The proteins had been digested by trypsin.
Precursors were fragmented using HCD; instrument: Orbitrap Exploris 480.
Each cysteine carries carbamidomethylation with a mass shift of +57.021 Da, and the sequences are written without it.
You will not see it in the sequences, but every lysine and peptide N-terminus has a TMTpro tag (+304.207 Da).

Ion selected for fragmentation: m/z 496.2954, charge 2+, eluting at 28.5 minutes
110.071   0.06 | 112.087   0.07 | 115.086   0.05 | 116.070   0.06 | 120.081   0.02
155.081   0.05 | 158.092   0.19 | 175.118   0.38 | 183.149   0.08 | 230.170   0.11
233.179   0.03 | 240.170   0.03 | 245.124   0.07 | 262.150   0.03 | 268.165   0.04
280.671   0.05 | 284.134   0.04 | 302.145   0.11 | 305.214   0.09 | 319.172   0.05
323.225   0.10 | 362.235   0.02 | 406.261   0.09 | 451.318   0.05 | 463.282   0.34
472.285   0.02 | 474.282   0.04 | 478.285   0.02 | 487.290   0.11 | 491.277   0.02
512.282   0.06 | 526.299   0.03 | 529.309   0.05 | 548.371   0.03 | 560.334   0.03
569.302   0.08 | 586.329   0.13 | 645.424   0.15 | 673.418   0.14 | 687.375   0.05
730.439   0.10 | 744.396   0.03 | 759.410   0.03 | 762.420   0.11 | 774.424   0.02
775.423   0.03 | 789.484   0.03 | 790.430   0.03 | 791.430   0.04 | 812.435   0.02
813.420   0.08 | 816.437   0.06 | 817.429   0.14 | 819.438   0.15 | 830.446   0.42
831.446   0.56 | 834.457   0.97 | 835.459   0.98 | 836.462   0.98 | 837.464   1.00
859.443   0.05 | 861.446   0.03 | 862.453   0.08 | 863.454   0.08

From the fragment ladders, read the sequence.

The precursor sits at m/z 496.2954 with charge 2+, so the neutral mass is 990.576 Da.

y series, reading in from the C-terminus, initial value water plus a proton (19.018):
y1 175.118: +156.100 = R
y2 262.150: +87.032 = S
y3 319.172: +57.022 = G
y5 529.309: +210.137 = possibly L/I + P
y6 586.329: +57.020 = G
Subtract the last y ion from the whole peptide (MH+): 405.25 = T with the terminal +304.21

b ladder as read from the N-terminus, with a proton (1.007) as the base:
b1 406.261: +405.254 = T with the terminal +304.21
b2 463.282: +57.021 = G
b3 560.334: +97.052 = P
b4 673.418: +113.084 = L/I
b5 730.439: +57.021 = G
(MH+ - H2O) less the final b ion: 243.13 = possibly R + S

This spectrum was matched to TGPIGSR, which has a computed mass of 990.578 Da. These steps cannot tell L from I.

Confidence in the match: near certain
Interpreted peaks: 175.118 y1, 262.150 y2, 319.172 y3, 529.309 y5, 586.329 y6, 406.261 b1, 463.282 b2, 560.334 b3, 673.418 b4, 730.439 b5, 158.092 y1-NH3, 245.124 y2-NH3, 302.145 y3-NH3, 512.282 y5-NH3, 569.302 y6-NH3, 645.424 a4, 487.290 p-H2O++, 268.165 internal GPI, 112.087 imm R-NH3, 305.214 cleaved tag